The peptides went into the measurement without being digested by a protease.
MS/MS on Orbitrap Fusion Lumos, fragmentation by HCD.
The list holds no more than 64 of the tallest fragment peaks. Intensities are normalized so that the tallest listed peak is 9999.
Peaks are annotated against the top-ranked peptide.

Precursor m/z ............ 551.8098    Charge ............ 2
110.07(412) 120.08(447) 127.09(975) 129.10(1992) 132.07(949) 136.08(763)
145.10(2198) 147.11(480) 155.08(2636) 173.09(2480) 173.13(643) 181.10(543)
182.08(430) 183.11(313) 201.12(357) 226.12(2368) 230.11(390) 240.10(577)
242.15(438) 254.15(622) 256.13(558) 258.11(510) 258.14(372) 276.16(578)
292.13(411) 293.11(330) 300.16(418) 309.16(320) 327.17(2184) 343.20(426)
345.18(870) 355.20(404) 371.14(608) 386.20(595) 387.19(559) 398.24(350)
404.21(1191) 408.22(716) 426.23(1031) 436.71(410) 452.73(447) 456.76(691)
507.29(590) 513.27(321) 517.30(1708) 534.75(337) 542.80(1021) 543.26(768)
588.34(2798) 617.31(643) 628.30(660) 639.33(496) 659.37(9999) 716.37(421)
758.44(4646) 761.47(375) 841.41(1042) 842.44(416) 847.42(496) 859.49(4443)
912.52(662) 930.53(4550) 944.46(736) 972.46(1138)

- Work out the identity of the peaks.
  129.10 = y1-H2O | 145.10 = a2 | 147.11 = y1 | 155.08 = b2-H2O | 173.09 = b2 | 173.13 = int TV-CO | 183.11 = int TV-H2O | 201.12 = int TV | 226.12 = b3-H2O | 230.11 = int QE-CO | 240.10 = int QE-H2O | 242.15 = int LQ | 258.11 = int QE | 258.14 = y2-H2O | 276.16 = y2 | 327.17 = b4-H2O | 343.20 = int ATVA | 345.18 = b4 | 386.20 = y3-H2O | 387.19 = y3-NH3 | 404.21 = y3 | 426.23 = b5-H2O | 456.76 = y9-H2O++ | 507.29 = y10-H2O++ | 517.30 = y4 | 542.80 = precursor-H2O++ | 588.34 = y5 | 659.37 = y6 | 758.44 = y7 | 859.49 = y8 | 912.52 = y9-H2O | 930.53 = y9

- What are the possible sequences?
  ATATVAALQEK, probability 99%

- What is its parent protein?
  Zinc finger MIZ domain-containing protein 2 (ZMIZ2, Q8NF64), residues 164 to 174.

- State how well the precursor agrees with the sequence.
  The calculated m/z equals 551.8088; accordingly, the error equals +1.9 ppm.